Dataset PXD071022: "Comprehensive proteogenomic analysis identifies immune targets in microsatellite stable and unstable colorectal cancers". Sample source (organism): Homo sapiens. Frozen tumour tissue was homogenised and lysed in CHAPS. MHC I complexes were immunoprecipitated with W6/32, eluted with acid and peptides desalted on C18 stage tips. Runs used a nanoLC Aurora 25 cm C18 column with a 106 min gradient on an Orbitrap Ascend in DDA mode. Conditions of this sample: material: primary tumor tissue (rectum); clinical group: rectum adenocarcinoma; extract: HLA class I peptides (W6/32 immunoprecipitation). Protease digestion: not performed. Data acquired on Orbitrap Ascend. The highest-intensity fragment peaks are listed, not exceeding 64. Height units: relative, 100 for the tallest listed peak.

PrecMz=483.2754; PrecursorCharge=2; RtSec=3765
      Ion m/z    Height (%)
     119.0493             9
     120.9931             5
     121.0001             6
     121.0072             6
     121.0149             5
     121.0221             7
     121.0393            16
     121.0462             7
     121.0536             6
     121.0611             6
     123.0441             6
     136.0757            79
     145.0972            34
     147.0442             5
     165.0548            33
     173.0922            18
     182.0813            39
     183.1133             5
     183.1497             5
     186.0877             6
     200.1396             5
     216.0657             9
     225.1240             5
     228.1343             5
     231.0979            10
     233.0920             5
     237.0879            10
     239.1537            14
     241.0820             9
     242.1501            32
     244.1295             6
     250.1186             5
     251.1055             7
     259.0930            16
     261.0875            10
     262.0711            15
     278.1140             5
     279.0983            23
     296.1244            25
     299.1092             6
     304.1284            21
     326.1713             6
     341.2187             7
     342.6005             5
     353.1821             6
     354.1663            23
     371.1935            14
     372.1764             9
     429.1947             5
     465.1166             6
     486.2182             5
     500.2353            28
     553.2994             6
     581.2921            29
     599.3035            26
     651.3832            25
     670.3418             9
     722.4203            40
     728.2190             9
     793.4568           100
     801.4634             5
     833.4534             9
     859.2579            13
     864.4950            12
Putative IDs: {"TAAAYRVTL": 0.98}
Calculated monoisotopic mass: 964.5342 Da | Precursor error: +2.1 ppm | Bond coverage: 4 of 8 | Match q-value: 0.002 | Protein: NADH dehydrogenase [ubiquinone] 1 alpha subcomplex subunit 11 (NDUFA11, Q86Y39) | Location: 35-43
Identified fragments: 793.46 y7 | 136.08 Imm-Y | 722.42 y6 | 145.10 a2 | 651.38 y5 | 173.09 b2 | 864.50 y8 | 244.13 b3